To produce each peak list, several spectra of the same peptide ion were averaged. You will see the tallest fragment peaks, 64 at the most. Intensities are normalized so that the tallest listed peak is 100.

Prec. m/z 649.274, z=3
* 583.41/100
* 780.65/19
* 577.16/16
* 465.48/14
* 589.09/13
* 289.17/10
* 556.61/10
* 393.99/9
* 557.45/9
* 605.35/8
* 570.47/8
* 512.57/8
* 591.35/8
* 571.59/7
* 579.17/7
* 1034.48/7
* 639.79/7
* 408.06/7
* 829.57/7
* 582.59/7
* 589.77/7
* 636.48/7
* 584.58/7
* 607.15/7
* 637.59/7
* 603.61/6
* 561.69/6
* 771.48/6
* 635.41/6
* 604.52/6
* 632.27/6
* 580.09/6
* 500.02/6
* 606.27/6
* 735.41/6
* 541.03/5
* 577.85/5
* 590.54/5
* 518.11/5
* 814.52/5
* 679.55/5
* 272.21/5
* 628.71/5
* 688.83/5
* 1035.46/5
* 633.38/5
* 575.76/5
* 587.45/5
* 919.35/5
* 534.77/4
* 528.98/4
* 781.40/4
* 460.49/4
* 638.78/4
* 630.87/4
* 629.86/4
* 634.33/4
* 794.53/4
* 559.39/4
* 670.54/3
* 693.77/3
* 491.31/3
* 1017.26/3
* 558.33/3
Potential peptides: {"(me2)-SSK(me2)PNPFDS(ph)DDESDNK(me2)": "99%"}
Calculated mass: 1944.7990 Da
Intensity explained: 20%
Protein: SNAP25 homologous protein SNAP33 (SNAP33, Q9S7P9)
Protein's organism: Arabidopsis thaliana
Order not fixed by the main ion series: S1-N5, P6-F7, S9-D10, D11-E12, S13-D14, N15-K16
Peaks accounted for: 780.65 b14-H3PO4²⁺, 465.48 b8²⁺, 289.17 y2, 605.35 y15-H2O³⁺ or y15-NH3³⁺, 570.47 b5, 1034.48 y9-H3PO4, 735.41 y6, 814.52 b7, 688.83 y11²⁺, 1035.46 y9-H3PO4 isotope, 919.35 y8-H3PO4, 491.31 y4, 1017.26 y8

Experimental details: Sample origin: Arabidopsis thaliana. Fragmentation by CID. Fragment tolerance: 0.5 m/z.